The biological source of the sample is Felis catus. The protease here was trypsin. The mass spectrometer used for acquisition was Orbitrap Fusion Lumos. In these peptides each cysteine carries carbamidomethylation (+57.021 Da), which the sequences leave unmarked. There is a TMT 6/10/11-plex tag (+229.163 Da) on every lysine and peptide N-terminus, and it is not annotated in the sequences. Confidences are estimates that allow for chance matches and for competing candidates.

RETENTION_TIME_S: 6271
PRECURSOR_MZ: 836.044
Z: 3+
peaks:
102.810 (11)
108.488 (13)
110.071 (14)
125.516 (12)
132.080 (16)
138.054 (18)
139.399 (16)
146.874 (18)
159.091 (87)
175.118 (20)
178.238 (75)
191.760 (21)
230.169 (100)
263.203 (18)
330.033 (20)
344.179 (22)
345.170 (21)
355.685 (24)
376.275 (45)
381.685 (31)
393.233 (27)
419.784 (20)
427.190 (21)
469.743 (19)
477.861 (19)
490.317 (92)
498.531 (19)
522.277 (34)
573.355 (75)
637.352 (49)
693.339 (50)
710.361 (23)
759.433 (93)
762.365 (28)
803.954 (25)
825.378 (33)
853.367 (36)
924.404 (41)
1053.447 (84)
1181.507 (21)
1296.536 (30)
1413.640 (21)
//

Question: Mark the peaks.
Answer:
159.09  immonium W
230.17  whole tag
376.28  y1
393.23  b1
490.32  y2
522.28  b2
573.36  y3-CH4SO
637.35  y3
693.34  b4
759.43  y4-CH4SO
825.38  a5
853.37  b5
924.40  b6
1053.45  b7
1181.51  b8
1296.54  b9

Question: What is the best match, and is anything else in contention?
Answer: YEGNCAEQDGSGWWM[+15.9949]NK
Estimated confidence: 99%
Close rivals: n/a

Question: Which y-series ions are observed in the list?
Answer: y1, y2 and y3.

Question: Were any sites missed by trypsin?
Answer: Zero.

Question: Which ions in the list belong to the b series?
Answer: b1, b2, b4, b5, b6, b7, b8 and b9.